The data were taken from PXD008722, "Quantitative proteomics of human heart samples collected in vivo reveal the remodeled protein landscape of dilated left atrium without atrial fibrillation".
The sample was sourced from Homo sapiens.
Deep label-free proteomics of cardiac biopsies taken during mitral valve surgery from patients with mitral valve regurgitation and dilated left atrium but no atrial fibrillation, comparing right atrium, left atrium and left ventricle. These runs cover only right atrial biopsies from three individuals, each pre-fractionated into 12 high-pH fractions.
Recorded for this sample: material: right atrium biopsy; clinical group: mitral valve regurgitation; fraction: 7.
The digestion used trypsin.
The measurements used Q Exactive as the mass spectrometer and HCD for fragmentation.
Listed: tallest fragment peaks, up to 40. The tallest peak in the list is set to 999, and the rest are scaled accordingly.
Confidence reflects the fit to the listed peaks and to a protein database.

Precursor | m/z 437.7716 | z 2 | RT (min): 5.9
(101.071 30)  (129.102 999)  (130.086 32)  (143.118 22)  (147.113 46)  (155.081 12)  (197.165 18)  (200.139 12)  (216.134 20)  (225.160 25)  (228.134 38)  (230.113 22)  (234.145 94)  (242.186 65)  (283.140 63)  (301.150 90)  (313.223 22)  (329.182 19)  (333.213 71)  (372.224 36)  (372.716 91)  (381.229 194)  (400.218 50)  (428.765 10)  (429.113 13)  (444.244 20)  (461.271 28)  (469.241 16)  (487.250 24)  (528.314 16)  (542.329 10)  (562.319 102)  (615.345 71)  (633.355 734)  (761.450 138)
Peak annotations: imm. Q at 101.071, y1-H2O at 129.102, y1-NH3 at 130.086, y1 at 147.113, internal KA at 200.139, y2-H2O at 216.134, b2-NH3 at 225.160, internal QV at 228.134, internal TQ at 230.113, y2 at 234.145, b2 at 242.186, internal ATQ-H2O at 283.140, internal ATQ at 301.150, b3 at 313.223, internal TQV at 329.182, y3 at 333.213, y7-H2O^2 at 372.224, y7-NH3^2 at 372.716, y7^2 at 381.229, internal ATQV at 400.218, precursor-H2O^2 at 428.765, y4-NH3 at 444.244, y4 at 461.271, b5 at 542.329, y5 at 562.319, y6-H2O at 615.345, y6 at 633.355, y7 at 761.450
Assignment: LKATQVSK
Confidence in the match: 0.99
Mods: none; Calculated mass: 873.5284 Da; Explained intensity: 96%; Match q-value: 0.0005